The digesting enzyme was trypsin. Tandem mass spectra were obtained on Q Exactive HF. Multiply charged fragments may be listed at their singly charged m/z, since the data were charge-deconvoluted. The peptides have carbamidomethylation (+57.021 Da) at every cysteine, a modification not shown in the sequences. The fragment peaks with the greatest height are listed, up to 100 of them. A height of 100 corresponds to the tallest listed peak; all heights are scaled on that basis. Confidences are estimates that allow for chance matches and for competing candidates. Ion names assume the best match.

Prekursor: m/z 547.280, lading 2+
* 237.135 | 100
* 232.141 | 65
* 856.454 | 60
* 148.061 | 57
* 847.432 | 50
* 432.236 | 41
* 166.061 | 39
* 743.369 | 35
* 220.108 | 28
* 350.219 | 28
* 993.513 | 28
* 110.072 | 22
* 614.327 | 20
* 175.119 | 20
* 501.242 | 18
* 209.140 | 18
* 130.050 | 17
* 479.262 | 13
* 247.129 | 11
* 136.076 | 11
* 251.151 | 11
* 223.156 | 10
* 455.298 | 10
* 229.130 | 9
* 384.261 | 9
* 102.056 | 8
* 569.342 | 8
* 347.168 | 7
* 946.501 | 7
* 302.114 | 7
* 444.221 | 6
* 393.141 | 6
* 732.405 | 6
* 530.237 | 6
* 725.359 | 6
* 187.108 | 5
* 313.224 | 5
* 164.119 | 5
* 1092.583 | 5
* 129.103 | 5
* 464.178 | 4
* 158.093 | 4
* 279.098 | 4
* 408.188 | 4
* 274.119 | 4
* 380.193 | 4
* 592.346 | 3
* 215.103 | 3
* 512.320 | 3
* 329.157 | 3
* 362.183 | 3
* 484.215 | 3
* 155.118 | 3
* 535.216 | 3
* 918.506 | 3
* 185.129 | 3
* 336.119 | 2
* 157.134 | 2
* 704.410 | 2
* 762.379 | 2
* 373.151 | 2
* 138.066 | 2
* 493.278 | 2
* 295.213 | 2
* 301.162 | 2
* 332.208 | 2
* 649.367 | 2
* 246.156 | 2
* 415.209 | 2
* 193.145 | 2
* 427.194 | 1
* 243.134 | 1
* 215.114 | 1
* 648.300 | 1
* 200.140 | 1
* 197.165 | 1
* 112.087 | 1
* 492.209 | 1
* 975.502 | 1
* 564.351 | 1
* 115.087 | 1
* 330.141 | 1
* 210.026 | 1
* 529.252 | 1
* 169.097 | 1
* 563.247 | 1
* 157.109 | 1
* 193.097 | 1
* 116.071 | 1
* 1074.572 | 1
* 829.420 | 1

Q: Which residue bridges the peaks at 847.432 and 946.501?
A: The observed gap, 99.069, agrees with the residue mass of valine (V), 99.068.

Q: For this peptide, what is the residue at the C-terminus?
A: It is glutamate (E).

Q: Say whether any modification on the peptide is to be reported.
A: No, none to report.

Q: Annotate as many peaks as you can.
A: 148.061 = y1 +E, 247.129 = y2 +V, 200.140 = b2 +KA, 313.224 = b3 +L, 384.261 = b4 +A, 455.298 = b5 +A, 512.320 = b6 +G, 569.342 = b7 +G, 732.405 = b8 +Y, 847.432 = b9 +D, 946.501 = b10 +V, 130.050 = y1-H2O, 295.213 = b3-H2O, 829.420 = b9-H2O, 704.410 = a8, 918.506 = a10, 336.119 = internal GYD, 393.141 = internal GGYD, 102.056 = imm(E), 136.076 = imm(Y)

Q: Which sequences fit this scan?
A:
1. KALAAGGYDVE | very strong

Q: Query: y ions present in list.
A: y1 and y2.

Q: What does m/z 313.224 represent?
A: At m/z 313.224 the ion is b3, which denotes the first 3 residues (KAL), charge 1+.

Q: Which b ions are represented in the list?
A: b2, b3, b4, b5, b6, b7, b8, b9 and b10.

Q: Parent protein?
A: Histone H1.5 (H1-5, P43276), residues 64 to 74; number of other genes with the same peptide: 1.